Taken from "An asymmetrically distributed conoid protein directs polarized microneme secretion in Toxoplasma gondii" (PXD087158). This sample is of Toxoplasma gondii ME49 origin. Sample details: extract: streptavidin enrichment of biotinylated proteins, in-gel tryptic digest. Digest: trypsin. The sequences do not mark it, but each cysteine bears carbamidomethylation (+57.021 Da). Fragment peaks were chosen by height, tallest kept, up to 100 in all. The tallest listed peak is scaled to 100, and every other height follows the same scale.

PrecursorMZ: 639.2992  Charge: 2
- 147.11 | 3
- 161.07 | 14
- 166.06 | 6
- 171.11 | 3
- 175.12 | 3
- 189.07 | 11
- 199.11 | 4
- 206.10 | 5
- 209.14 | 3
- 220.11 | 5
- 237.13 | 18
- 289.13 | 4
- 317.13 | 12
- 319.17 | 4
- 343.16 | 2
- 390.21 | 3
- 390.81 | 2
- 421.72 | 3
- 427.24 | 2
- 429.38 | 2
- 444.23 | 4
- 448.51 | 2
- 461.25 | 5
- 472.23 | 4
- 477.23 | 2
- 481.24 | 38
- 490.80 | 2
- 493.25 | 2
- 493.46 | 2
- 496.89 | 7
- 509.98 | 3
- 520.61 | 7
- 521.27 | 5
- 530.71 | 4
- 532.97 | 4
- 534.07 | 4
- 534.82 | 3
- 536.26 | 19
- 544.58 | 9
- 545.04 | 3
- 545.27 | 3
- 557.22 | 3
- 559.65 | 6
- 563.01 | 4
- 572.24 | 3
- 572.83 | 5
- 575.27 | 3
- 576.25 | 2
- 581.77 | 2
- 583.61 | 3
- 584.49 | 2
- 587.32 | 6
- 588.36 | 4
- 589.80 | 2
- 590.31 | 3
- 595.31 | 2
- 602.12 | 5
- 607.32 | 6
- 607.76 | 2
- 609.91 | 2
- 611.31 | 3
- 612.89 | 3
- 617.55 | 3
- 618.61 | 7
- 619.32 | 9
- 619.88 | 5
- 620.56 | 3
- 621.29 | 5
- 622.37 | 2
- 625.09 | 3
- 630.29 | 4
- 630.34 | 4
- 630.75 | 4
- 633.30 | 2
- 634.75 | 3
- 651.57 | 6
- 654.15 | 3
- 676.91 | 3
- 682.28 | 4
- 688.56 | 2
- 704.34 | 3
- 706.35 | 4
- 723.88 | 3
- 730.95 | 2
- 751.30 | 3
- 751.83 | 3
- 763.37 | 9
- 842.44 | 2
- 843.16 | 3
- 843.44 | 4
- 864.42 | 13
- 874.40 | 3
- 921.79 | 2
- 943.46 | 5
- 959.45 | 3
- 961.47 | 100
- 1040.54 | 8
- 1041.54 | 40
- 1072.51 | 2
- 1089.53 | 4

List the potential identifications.
GMQPTGSSAAAGSR (confidence 99%)

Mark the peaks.
y11 = 961.47, y11++ = 481.24, y12-H2O++ = 536.26, a2 = 161.07, y10 = 864.42, b3 = 317.13, b2 = 189.07, y9 = 763.37, y7 = 619.32, y11-H2O = 943.46, y5 = 461.25, precursor-H2O++ = 630.29, y12 = 1089.53, y3 = 319.17, y11-H2O++ = 472.23, a3 = 289.13, int PT = 199.11, y8 = 706.35, int PT-CO = 171.11, y4 = 390.21, y12++ = 545.27, y1 = 175.12, int PTGS = 343.16, y12-NH3 = 1072.51

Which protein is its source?
Transmembrane protein (TGME49_293320, S8GVI5), residues 1762 to 1775.

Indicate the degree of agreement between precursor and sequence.
Theory gives m/z 639.2988; the error is then +0.7 ppm.

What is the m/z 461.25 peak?
You are looking at y5 at m/z 461.25, which corresponds to the last 5 residues (AAGSR), charge 1+.

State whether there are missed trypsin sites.
There are none.